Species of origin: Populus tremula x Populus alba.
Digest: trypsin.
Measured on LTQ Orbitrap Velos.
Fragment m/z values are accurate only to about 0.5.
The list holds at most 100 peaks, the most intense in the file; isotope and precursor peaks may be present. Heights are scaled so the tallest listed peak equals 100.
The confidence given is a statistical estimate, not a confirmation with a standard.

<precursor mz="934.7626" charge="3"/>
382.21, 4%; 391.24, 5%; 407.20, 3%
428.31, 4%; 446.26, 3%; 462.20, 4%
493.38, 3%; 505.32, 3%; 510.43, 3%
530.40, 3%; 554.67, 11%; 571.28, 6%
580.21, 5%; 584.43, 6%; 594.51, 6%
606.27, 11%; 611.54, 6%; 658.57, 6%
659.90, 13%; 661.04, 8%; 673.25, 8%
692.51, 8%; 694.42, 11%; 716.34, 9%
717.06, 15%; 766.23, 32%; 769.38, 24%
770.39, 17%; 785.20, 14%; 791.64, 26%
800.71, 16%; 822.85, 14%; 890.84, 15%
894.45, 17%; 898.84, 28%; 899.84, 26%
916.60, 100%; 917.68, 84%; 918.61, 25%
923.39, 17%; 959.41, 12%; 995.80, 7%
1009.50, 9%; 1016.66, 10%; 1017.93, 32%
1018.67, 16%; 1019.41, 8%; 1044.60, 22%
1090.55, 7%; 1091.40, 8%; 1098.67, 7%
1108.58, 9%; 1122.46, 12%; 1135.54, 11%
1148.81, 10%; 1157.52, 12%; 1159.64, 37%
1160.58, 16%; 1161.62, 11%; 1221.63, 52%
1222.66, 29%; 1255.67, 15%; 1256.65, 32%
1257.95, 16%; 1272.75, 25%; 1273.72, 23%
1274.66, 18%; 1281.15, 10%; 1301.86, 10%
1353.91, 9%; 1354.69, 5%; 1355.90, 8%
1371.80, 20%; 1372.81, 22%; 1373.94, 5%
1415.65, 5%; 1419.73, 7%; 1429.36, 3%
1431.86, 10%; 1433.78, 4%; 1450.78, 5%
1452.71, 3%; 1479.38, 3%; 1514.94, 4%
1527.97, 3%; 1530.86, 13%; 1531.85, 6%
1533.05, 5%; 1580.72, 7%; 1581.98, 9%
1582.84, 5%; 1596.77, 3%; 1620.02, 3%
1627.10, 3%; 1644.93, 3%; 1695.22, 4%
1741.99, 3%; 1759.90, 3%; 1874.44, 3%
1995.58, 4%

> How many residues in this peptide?
Its length is 24 residues.

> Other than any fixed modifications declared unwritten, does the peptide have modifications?
Yes, as follows: oxidation on M6 and carbamidomethylation on C20.

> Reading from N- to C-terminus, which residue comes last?
Lysine, K.

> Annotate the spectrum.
[(391.24, "b3"), (428.31, "y4-H2O"), (446.26, "y4"), (530.40, "b5-NH3"), (606.27, "y5"), (659.90, "b12(2+)"), (694.42, "b6"), (766.23, "b14(2+)"), (769.38, "y6"), (791.64, "y13(2+)"), (822.85, "b15(2+)"), (916.60, "y7"), (1017.93, "b18(2+)"), (1044.60, "y8"), (1157.52, "y20(2+)"), (1159.64, "y9"), (1160.58, "y9 isotope"), (1221.63, "b11"), (1222.66, "b11 isotope"), (1255.67, "y10-NH3"), (1272.75, "y10"), (1273.72, "y10 isotope"), (1530.86, "b14"), (1531.85, "b14 isotope"), (1581.98, "y13"), (1582.84, "y13 isotope"), (1741.99, "b16-NH3")]

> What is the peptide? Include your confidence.
FENVGM[+15.9949]ENVANPVIIDQFYC[+57.0215]DSPK
How sure: 95%

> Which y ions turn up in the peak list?
y4, y5, y6, y7, y8, y9, y10, y13 and y20.